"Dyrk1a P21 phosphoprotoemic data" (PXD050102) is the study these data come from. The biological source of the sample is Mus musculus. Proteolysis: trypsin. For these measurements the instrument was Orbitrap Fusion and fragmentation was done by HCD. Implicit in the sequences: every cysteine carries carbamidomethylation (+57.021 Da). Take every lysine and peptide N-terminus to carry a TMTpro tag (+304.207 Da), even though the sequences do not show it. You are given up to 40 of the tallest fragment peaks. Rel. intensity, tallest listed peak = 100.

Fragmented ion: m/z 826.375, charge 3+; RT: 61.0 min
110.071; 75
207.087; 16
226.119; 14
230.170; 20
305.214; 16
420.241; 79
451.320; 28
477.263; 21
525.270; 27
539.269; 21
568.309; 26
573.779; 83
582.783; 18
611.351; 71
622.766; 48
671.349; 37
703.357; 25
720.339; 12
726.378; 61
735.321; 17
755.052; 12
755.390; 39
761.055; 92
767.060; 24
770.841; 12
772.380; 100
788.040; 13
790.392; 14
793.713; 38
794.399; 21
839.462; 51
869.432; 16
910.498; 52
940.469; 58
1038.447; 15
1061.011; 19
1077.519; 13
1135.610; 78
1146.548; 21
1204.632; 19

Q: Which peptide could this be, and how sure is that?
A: DGPES[Phospho]PAHS[Phospho]PQALDCK, probability 0.99

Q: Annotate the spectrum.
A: 110.071 (H immonium), 226.119 (PQ internal), 305.214 (intact tag), 420.241 (b1), 451.320 (y1), 477.263 (b2), 525.270 (PQALD internal), 539.269 (b8-98^2+), 568.309 (y7^2+), 611.351 (y2), 622.766 (b9-98^2+), 671.349 (y9-98^2+), 703.357 (b4), 720.339 (y9^2+), 726.378 (y3), 735.321 (b11-98^2+), 755.390 (y11-98^2+), 770.841 (b12-98^2+), 772.380 (b5-98), 793.713 (precursor-98^3+), 839.462 (y4), 869.432 (b6-98), 910.498 (y5), 940.469 (b7-98), 1038.447 (b7), 1077.519 (b8-98), 1135.610 (y7), 1204.632 (y8-98)

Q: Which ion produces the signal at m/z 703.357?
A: Identity of m/z 703.357: b4 - the first 4 residues (DGPE), charge 1+.